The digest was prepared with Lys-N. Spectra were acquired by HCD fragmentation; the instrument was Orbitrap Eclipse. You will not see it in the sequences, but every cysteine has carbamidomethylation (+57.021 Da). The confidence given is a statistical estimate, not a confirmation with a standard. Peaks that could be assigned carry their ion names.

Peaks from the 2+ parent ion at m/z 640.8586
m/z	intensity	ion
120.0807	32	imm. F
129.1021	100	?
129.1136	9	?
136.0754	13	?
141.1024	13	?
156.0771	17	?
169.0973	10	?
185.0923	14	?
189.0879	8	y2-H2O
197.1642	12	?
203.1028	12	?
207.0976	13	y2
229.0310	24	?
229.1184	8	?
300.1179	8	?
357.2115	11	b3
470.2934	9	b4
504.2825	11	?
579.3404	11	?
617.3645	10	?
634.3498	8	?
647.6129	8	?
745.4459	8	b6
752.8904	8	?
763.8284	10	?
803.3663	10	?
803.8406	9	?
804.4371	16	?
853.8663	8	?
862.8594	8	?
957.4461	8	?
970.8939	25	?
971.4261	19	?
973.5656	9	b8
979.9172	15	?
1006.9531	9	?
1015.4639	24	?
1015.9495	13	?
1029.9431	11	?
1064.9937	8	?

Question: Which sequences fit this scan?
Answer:
1) KIDLKFIDTTS (secure, 99%)

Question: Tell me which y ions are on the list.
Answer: y2.